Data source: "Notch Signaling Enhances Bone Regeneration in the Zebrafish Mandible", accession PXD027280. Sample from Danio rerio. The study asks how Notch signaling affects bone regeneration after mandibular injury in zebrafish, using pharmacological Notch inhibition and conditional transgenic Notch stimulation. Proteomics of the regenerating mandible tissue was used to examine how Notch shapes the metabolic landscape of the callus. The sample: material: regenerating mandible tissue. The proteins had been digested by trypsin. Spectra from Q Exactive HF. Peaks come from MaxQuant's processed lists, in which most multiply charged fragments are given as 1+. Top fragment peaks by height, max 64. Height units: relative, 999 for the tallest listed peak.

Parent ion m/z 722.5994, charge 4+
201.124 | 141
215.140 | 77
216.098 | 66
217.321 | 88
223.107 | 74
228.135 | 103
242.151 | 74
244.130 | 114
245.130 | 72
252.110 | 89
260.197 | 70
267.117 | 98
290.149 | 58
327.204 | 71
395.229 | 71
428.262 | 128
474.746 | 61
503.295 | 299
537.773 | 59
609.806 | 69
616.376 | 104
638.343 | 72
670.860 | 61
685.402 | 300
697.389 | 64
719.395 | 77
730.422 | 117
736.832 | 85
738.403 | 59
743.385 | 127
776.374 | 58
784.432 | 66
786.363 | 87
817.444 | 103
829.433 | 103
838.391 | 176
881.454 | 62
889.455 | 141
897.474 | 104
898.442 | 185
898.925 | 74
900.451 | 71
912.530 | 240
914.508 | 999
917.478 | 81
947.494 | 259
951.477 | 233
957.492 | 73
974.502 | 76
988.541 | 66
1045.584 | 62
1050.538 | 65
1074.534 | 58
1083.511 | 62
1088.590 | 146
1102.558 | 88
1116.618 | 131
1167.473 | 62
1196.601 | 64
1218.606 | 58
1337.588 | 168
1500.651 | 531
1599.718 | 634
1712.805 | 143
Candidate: GH(cam)AFMWNEHLGYVLTC(cam)PSNLGTGLR [40%]; else (cam)-GHAFMWNEHLGYVLTC(cam)PSNLGTGLR [25%]
Ions assigned under the best match: 215.140 internal LT | 216.098 internal GTG | 228.135 internal NL | 252.110 b2 | 428.262 y4-H2O | 503.295 y5 | 537.773 y10 2+ | 616.376 y6 | 730.422 y7 | 897.474 y9-NH3 | 914.508 y9 | 1074.534 y10 | 1167.473 b9 | 1337.588 b11 | 1500.651 b12 | 1599.718 b13 | 1712.805 b14